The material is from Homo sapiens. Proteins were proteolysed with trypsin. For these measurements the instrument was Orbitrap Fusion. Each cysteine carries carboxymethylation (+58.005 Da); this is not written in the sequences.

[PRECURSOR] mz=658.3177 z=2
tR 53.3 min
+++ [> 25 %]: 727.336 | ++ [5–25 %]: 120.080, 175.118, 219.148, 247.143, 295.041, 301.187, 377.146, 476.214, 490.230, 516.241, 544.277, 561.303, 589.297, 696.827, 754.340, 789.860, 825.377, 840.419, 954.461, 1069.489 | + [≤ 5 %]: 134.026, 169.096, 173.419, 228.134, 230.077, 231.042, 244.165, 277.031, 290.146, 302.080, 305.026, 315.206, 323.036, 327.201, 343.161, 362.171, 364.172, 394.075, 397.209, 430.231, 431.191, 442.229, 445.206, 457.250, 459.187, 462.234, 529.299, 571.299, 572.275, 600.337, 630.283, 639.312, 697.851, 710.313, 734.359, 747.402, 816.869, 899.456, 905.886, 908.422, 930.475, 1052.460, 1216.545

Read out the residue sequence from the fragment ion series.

The precursor sits at m/z 658.3177 with charge 2+, so the neutral mass is 1314.621 Da.

y series, C-terminal residue first, counted from water plus a proton (19.018):
y1 175.118: +156.100 = R
y2 290.146: +115.028 = D
y4 516.241: +226.095 = possibly E + P (order not shown)
y5 630.283: +114.042 = N
y6 727.336: +97.053 = P
y7 840.419: +113.083 = L/I
y8 954.461: +114.042 = N
y9 1069.489: +115.028 = D
From the final y ion to the whole peptide (MH+): 246.14 = possibly F + V (order not shown)

Here is the b series, read from the N-terminus and starting from a proton (1.007):
b2 247.143: +246.136 = possibly F + V (order not shown)
b3 362.171: +115.028 = D
b4 476.214: +114.043 = N
b5 589.297: +113.083 = L/I

The steps fix <246.136>DNLPN<226.095>DR, where a mass stands for residues that they leave open. L is written for L/I.

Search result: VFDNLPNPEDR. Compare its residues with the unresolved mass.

246.136 Da is VF, whose residues add up to 246.137.
226.095 Da is PE, whose residues add up to 226.095.
Whole peptide: calculated 1314.620 Da, measured 1314.621.

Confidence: 99%
Labelled peaks: 120.080 immonium F | 175.118 y1+ | 219.148 a2+ | 228.134 internal NL | 230.077 internal DN | 247.143 b2+ | 290.146 y2+ | 343.161 internal DNL | 362.171 b3+ | 364.172 y6++ | 377.146 internal FDN | 459.187 b4-NH3+ | 476.214 b4+ | 490.230 internal FDNL | 516.241 y4+ | 561.303 a5+ | 572.275 b5-NH3+ | 589.297 b5+ | 630.283 y5+ | 710.313 y6-NH3+ | 727.336 y6+ | 840.419 y7+ | 954.461 y8+ | 1052.460 y9-NH3+ | 1069.489 y9+